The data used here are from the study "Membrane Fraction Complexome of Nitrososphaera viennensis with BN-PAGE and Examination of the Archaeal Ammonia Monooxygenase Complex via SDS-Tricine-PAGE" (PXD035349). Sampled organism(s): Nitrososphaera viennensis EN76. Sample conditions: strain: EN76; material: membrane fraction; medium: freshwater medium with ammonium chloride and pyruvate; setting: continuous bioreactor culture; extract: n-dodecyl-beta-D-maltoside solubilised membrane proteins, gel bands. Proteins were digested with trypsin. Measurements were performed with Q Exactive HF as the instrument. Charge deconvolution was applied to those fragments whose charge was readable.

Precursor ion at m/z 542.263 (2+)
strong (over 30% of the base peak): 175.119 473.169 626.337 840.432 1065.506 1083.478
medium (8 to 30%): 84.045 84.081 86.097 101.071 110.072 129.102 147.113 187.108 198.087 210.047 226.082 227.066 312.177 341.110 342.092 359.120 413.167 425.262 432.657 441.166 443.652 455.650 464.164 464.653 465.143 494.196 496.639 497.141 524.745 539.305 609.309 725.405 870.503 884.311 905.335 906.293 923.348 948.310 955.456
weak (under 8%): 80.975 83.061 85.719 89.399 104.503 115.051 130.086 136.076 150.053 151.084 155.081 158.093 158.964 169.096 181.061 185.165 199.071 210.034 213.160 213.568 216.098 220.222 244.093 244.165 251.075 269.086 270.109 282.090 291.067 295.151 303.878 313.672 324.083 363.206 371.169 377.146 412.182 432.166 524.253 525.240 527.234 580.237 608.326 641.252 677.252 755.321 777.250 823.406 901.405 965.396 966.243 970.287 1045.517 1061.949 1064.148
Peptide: QDDVSNIHR, probability 99%
Modifications: none | Molecular formula: C43H70N16O17 | Theoretical neutral mass: 1082.5105 Da | Source protein: DUF2070-domain containing protein (NVIE_001540, A0A060HFG8) | Species: Nitrososphaera viennensis | Observed mass: 1082.511 Da | Order taken from the database: none
Annotated peaks: 84.05 [immonium Q-NH3], 86.10 [immonium L/I], 101.07 [a1], 110.07 [immonium H], 158.09 [y1-NH3], 175.12 [y1], 216.10 [a2], 226.08 [b2-H2O], 227.07 [b2-NH3], 244.09 [b2], 295.15 [y2-NH3], 312.18 [y2], 313.67 [y5++], 341.11 [b3-H2O], 342.09 [b3-NH3], 359.12 [b3], 363.21 [y6++], 425.26 [y3], 441.17 [b4-NH3], 539.31 [y4], 608.33 [y5-H2O], 609.31 [y5-NH3], 626.34 [y5], 641.25 [b6-H2O], 725.41 [y6], 755.32 [b7-NH3], 823.41 [y7-NH3], 840.43 [y7], 955.46 [y8]